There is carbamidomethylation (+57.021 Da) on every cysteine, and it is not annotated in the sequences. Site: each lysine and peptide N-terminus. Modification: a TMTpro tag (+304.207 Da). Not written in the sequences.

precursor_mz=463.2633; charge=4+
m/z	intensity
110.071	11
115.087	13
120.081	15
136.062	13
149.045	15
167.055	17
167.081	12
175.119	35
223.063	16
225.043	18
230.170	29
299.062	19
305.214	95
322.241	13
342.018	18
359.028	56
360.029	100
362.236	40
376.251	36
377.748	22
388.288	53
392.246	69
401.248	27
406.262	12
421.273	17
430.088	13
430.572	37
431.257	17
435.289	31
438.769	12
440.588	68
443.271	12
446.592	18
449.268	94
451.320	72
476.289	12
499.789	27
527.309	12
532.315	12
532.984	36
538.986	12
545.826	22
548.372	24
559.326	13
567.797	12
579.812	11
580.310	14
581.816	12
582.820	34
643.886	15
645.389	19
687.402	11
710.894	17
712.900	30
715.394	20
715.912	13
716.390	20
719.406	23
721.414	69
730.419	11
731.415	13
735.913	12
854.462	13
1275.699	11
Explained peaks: Imm-F 120.081, intact tag 305.214, b1 362.236, y3++ 377.748, b5-H2O++ 392.246, b5++ 401.248, a2 421.273, b2-H2O 431.257, parent-H3PO4++++ 438.769, b2 449.268, y1 451.320, y5-H3PO4++ 476.289, b7-H3PO4++ 499.789, b4 645.389
Peptide candidates:
1. GSPVRQS[Phospho]FRK - 99%
Formula: C66[13C]14H135N20[15N]4O23P | Calculated monoisotopic mass: 1849.0221 Da | Intensity explained: 32% | Backbone bonds with an ion: 6 of 9 | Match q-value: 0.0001 | Protein's organism: Homo sapiens | Residues the ladder does not order: P3-V4, Q6-S7, F8-R9

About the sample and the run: The sample originates from Homo sapiens. Conditions of this sample: material: cortical organoids. For digestion, trypsin was used. The measurements used Orbitrap Fusion Lumos as the mass spectrometer and HCD for fragmentation.